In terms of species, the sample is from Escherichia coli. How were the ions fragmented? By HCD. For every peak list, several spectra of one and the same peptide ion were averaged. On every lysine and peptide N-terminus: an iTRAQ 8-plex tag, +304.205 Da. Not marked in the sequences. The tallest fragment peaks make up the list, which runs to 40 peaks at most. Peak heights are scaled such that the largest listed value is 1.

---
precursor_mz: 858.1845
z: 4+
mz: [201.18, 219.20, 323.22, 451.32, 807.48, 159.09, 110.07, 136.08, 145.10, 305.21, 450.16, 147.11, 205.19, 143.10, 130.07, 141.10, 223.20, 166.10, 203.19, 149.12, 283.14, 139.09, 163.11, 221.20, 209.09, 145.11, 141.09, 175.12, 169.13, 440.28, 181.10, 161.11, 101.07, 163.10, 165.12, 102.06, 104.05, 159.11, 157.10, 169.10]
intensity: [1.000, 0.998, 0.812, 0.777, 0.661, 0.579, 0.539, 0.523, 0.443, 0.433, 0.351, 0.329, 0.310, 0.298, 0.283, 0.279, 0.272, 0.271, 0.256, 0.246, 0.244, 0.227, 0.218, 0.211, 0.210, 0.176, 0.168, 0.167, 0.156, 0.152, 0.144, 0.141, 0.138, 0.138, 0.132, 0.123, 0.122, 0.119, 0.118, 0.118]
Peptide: Q[-17.0265]PDGSWVNYNYDWMFKPGAMK
Match probability: 60%
Runners-up: other (confidence 40%)
Explained peaks: 104.05 immonium M, 136.08 immonium Y, 159.09 immonium W, 305.21 whole tag, 451.32 y1, 807.48 y5